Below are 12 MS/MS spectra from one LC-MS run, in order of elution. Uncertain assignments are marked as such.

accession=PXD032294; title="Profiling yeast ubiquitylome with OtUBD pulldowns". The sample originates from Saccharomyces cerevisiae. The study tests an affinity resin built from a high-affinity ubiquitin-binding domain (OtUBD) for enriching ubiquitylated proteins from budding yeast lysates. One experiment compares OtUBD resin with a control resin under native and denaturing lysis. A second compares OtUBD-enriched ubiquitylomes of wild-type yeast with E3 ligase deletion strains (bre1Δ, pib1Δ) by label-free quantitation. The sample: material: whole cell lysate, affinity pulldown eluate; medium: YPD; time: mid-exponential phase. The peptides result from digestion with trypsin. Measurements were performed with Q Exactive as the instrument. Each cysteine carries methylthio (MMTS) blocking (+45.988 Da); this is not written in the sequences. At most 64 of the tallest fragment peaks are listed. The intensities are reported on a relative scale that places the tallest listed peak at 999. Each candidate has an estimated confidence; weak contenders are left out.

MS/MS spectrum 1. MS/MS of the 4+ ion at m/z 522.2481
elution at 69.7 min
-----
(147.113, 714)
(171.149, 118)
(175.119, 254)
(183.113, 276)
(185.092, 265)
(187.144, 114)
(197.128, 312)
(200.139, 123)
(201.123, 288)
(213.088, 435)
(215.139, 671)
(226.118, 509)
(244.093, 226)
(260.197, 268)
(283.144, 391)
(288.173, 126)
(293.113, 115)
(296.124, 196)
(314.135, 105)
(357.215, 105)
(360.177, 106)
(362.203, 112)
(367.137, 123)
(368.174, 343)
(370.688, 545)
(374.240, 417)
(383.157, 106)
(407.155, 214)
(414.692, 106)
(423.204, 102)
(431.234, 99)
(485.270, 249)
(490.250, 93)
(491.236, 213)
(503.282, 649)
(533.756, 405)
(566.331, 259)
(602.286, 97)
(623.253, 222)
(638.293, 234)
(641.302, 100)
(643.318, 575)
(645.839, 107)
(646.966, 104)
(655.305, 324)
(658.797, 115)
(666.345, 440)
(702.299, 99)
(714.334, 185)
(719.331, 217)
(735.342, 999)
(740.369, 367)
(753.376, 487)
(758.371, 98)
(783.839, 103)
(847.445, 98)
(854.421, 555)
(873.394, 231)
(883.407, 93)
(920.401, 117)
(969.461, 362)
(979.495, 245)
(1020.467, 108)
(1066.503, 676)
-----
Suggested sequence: FN[Deamidated]NHQQLHPDTSYENIK
Estimated confidence: low, 40%
Other possibilities: FNN[Deamidated]HQQLHPDTSYENIK - very low, 35%; FNNHQQ[Deamidated]LHPDTSYENIK - very low, 5%; FNNHQ[Deamidated]QLHPDTSYENIK - very low, 5%
Positional isomers that this scan does not fully resolve.
What each peak is (top candidate):
m/z 147.113: y1
m/z 260.197: y2
m/z 374.240: y3
m/z 503.282: y4
m/z 666.345: y5
m/z 753.376: y6
m/z 854.421: y7
m/z 969.461: y8
m/z 1066.503: y9
m/z 533.756: y9²⁺
m/z 602.286: y10²⁺
m/z 646.966: y16³⁺
m/z 883.407: b7
m/z 1020.467: b8
m/z 357.215: y3-NH3
m/z 485.270: y4-H2O
m/z 702.299: b12-NH3²⁺
m/z 783.839: b13-NH3²⁺
m/z 296.124: internal PDT-H2O
m/z 314.135: internal PDT
m/z 367.137: internal N[Deamidated]NH
m/z 407.155: internal YEN

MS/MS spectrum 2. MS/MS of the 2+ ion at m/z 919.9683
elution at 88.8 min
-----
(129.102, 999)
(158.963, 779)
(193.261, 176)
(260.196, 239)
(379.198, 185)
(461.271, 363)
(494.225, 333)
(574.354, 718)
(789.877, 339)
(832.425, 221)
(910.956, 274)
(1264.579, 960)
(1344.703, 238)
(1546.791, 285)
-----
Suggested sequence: KYSDEELRQDISNLK isolated at M+1
Estimated confidence: fairly high, 90%
What each peak is:
m/z 260.196: y2
m/z 461.271: y4
m/z 574.354: y5
m/z 1344.703: y11
m/z 379.198: b3
m/z 494.225: b4
m/z 1264.579: b10
m/z 789.877: b13²⁺
m/z 129.102: y1-H2O
m/z 910.956: parent-NH3²⁺

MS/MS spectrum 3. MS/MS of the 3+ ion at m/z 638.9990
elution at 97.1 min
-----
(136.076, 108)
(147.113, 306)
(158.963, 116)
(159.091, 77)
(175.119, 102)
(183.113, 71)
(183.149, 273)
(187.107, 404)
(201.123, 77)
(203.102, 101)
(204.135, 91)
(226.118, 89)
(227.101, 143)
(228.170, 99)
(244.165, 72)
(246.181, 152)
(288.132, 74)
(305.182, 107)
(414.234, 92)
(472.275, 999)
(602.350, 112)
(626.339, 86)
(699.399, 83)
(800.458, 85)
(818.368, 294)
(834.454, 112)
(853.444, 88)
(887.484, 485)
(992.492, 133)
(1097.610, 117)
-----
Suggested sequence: VKDAMN[Deamidated]GTPLSTNIPEVK
Estimated confidence: fairly high, 90%
What each peak is:
m/z 147.113: y1
m/z 246.181: y2
m/z 472.275: y4
m/z 699.399: y6
m/z 800.458: y7
m/z 887.484: y8
m/z 1097.610: y10
m/z 228.170: b2
m/z 414.234: b4
m/z 818.368: b8
m/z 183.113: internal LS-H2O
m/z 201.123: internal LS
m/z 227.101: internal PE

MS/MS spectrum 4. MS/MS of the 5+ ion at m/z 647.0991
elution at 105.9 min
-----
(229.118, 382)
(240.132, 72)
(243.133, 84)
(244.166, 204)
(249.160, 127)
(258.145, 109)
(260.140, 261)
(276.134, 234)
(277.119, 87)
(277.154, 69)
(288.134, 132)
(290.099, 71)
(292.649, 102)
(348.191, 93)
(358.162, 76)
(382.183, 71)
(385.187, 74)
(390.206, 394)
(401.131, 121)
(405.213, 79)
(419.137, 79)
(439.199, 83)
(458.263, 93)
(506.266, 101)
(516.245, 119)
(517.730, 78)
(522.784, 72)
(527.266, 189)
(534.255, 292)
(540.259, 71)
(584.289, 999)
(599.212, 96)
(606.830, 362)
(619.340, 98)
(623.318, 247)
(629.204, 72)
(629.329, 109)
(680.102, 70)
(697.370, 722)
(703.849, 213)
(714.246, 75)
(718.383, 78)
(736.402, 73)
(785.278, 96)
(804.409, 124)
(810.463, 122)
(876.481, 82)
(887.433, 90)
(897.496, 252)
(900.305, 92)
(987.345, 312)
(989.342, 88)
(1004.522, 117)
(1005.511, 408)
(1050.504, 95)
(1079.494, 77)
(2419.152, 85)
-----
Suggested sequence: VEENEKQEDDDDKEDISPAFSLLGHTNR isolated at M+1
Estimated confidence: medium, 70%
Other possibilities: VEEN[Deamidated]EKQEDDDDKEDISPAFSLLGHTNR - very low, 20%
A deamidated peptide is hard to tell from a heavier isotope of the unmodified one.
What each peak is (top candidate):
m/z 390.206: y3
m/z 527.266: y4
m/z 584.289: y5
m/z 292.649: y5²⁺
m/z 697.370: y6
m/z 810.463: y7
m/z 897.496: y8
m/z 522.784: y9²⁺
m/z 606.830: y11²⁺
m/z 229.118: b2
m/z 358.162: b3
m/z 348.191: internal FSL

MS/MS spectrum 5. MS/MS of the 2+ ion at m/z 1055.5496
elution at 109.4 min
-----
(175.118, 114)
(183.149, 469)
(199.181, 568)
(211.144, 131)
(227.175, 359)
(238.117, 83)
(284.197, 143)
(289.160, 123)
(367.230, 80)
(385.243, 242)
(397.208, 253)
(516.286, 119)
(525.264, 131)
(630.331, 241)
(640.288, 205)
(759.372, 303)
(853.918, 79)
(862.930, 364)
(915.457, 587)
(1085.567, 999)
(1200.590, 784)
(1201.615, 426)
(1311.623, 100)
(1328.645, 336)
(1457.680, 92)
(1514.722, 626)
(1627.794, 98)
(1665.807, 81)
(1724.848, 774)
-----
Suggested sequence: IIGTPIGEQN[Deamidated]GLGVENNINR isolated at M+1
Estimated confidence: fairly high, 90%
What each peak is:
m/z 175.118: y1
m/z 289.160: y2
m/z 516.286: y4
m/z 630.331: y5
m/z 759.372: y6
m/z 915.457: y8
m/z 1085.567: y10
m/z 1200.590: y11
m/z 1328.645: y12
m/z 1457.680: y13
m/z 1514.722: y14
m/z 1627.794: y15
m/z 1724.848: y16
m/z 862.930: y16²⁺
m/z 227.175: b2
m/z 284.197: b3
m/z 385.243: b4
m/z 1311.623: y12-NH3
m/z 853.918: y16-H2O²⁺
m/z 367.230: b4-H2O
m/z 199.181: a2
m/z 183.149: internal PI-CO
m/z 211.144: internal PI
m/z 397.208: internal PIGE
m/z 525.264: internal PIGEQ
m/z 640.288: internal PIGEQN[Deamidated]

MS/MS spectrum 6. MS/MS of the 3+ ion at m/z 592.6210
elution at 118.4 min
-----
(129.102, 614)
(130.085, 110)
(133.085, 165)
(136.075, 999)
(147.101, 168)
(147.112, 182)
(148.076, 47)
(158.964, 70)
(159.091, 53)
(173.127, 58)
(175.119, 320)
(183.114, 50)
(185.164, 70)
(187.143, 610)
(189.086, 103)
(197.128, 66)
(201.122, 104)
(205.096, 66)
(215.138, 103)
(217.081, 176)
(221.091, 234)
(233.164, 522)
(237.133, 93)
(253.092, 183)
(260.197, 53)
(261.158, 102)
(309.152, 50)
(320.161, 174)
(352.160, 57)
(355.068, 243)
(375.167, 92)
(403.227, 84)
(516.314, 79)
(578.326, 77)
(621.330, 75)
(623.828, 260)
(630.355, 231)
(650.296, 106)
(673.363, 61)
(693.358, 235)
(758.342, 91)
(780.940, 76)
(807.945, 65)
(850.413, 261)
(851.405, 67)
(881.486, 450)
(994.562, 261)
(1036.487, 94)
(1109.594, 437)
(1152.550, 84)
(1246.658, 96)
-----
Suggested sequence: FLSEFTDDKN[Deamidated]GNFLK
Estimated confidence: fairly high, 90%
What each peak is:
m/z 147.112: y1
m/z 260.197: y2
m/z 578.326: y5
m/z 693.358: y6
m/z 1152.550: y10
m/z 758.342: y13²⁺
m/z 261.158: b2
m/z 129.102: y1-H2O
m/z 130.085: y1-NH3
m/z 233.164: a2

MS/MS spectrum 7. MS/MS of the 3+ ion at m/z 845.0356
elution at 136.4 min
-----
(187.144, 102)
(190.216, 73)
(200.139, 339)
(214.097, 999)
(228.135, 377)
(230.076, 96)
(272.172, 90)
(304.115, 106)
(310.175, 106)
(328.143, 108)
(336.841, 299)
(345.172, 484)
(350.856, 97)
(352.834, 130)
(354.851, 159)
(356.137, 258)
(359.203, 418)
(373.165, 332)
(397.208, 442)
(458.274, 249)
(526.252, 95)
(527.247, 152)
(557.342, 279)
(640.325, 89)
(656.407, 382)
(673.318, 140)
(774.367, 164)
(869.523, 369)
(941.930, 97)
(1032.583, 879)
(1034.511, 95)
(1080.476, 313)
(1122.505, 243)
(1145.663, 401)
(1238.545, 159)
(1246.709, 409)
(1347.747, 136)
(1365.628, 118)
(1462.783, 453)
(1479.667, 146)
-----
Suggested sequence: WWYDSTDVNKDSNFTFESYK isolated at M+1
Estimated confidence: fairly high, 90%
What each peak is:
m/z 310.175: y2
m/z 397.208: y3
m/z 526.252: y4
m/z 673.318: y5
m/z 774.367: y6
m/z 1122.505: y9
m/z 1365.628: y11
m/z 1479.667: y12
m/z 1080.476: y18²⁺
m/z 373.165: b2
m/z 345.172: a2
m/z 304.115: internal DST

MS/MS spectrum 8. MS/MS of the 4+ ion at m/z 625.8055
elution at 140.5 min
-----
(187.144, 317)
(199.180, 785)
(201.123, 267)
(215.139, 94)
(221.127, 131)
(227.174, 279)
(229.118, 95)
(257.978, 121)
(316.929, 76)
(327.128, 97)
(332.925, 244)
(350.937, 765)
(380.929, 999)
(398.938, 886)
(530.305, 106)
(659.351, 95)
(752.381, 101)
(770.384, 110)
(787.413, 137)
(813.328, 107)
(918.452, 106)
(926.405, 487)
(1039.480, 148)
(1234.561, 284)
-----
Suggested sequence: LLMSDHQVDLINDSMQEFHVK isolated at M+1
Estimated confidence: fairly high, 90%
What each peak is:
m/z 530.305: y4
m/z 659.351: y5
m/z 787.413: y6
m/z 918.452: y7
m/z 1234.561: y10
m/z 227.174: b2
m/z 1039.480: b9
m/z 770.384: y6-NH3
m/z 199.180: a2

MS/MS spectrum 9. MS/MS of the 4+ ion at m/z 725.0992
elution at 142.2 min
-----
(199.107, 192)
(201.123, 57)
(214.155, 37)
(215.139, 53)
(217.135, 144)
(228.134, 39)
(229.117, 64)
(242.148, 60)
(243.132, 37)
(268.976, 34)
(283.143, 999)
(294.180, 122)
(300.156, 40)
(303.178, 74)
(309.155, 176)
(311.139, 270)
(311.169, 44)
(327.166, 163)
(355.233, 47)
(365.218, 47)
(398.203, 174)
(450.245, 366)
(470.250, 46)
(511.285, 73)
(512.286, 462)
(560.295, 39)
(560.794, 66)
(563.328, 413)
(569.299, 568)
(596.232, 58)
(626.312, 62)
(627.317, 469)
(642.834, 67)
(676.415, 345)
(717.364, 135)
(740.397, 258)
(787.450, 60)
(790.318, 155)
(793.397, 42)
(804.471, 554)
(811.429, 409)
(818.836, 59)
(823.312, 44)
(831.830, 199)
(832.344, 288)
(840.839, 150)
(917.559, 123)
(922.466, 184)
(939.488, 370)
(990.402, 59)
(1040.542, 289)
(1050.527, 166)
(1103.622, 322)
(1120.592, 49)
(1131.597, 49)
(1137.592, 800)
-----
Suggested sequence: VEDHDVHSNESSNETIGEIQLLFQR isolated at M+1
Estimated confidence: high, 99%
What each peak is:
m/z 303.178: y2
m/z 450.245: y3
m/z 563.328: y4
m/z 676.415: y5
m/z 804.471: y6
m/z 917.559: y7
m/z 1103.622: y9
m/z 229.117: b2
m/z 596.232: b5
m/z 832.344: b7
m/z 790.318: b14²⁺
m/z 840.839: b15²⁺
m/z 990.402: b18²⁺
m/z 787.450: y6-NH3
m/z 831.830: b15-H2O²⁺
m/z 201.123: a2
m/z 300.156: internal IGE
m/z 355.233: internal IQL

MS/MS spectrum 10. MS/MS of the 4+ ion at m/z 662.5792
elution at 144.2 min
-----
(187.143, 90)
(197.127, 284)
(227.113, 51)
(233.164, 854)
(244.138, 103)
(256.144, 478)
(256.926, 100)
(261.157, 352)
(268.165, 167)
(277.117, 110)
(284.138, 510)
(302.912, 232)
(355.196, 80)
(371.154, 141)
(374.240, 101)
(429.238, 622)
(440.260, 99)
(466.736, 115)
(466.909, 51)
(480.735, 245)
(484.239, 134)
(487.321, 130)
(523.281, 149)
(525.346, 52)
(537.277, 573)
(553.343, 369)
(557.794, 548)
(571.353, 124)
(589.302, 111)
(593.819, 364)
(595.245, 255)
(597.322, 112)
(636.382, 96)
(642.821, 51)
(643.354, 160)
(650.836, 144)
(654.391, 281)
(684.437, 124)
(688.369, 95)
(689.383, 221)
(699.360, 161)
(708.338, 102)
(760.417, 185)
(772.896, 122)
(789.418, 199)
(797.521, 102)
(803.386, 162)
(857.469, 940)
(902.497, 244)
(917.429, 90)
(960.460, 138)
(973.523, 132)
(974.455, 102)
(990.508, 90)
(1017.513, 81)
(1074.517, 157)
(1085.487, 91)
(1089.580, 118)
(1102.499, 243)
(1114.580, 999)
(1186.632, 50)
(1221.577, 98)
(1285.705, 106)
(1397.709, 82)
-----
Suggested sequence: SRPVITCNGQFPWPDITVNKGDR isolated at M+1
Estimated confidence: high, 99%
What each peak is:
m/z 589.302: y5
m/z 688.369: y6
m/z 789.418: y7
m/z 902.497: y8
m/z 1114.580: y10
m/z 557.794: y10²⁺
m/z 650.836: y11²⁺
m/z 1397.709: y12
m/z 699.360: y12²⁺
m/z 772.896: y13²⁺
m/z 244.138: b2
m/z 440.260: b4
m/z 553.343: b5
m/z 654.391: b6
m/z 803.386: b7
m/z 917.429: b8
m/z 974.455: b9
m/z 1102.499: b10
m/z 227.113: b2-NH3
m/z 636.382: b6-H2O
m/z 1085.487: b10-NH3
m/z 525.346: a5
m/z 1074.517: a10

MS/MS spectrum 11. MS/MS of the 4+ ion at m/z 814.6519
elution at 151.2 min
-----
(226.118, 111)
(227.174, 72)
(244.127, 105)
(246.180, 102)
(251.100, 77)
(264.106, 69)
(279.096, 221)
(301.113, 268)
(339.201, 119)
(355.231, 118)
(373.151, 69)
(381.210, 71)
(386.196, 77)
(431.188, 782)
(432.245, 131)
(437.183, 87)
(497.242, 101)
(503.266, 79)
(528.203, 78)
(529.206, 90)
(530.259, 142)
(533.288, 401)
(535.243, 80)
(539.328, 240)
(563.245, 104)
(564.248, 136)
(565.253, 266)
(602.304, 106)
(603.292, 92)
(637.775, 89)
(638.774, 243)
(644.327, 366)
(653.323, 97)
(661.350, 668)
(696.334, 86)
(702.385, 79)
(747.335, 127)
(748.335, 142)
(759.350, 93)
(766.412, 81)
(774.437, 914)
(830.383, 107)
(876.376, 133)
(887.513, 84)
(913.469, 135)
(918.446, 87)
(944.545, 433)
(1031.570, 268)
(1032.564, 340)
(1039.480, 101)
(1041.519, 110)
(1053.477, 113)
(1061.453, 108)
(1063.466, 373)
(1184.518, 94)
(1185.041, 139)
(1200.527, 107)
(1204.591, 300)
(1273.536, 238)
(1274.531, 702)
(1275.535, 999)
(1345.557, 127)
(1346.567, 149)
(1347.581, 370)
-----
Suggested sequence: AATLYCLSHGHKPYAIMN[Deamidated]GFSGLIQTGEVK isolated at M+2
Estimated confidence: fairly high, 90%
What each peak is:
m/z 246.180: y2
m/z 432.245: y4
m/z 533.288: y5
m/z 661.350: y6
m/z 774.437: y7
m/z 887.513: y8
m/z 944.545: y9
m/z 1031.570: y10
m/z 244.127: b3
m/z 1063.466: b10
m/z 1200.527: b11
m/z 530.259: b14³⁺
m/z 830.383: b15²⁺
m/z 644.327: y6-NH3
m/z 226.118: b3-H2O
m/z 339.201: b4-H2O
m/z 355.231: internal LIQ

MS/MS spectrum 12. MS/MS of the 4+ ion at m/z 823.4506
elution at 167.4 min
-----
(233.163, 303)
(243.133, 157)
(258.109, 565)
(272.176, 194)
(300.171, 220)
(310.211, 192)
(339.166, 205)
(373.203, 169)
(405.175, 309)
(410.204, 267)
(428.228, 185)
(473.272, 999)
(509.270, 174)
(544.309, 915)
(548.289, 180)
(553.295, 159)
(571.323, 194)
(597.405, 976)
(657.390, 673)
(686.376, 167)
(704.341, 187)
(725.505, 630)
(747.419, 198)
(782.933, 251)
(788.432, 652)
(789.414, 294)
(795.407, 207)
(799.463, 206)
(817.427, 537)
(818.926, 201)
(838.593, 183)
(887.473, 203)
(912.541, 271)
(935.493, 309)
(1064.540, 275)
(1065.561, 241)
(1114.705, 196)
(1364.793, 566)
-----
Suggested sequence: WIQEFLPVLENQNLAESYEFIKPLVIR isolated at M+2
Estimated confidence: fairly high, 85%
What each peak is:
m/z 597.405: y5
m/z 725.505: y6
m/z 838.593: y7
m/z 1114.705: y9
m/z 1364.793: y11
m/z 747.419: y12²⁺
m/z 782.933: y13²⁺
m/z 300.171: b2
m/z 428.228: b3
m/z 704.341: b5
m/z 817.427: b6
m/z 272.176: a2
m/z 310.211: internal LPV
m/z 405.175: internal QEF
m/z 553.295: internal PVLEN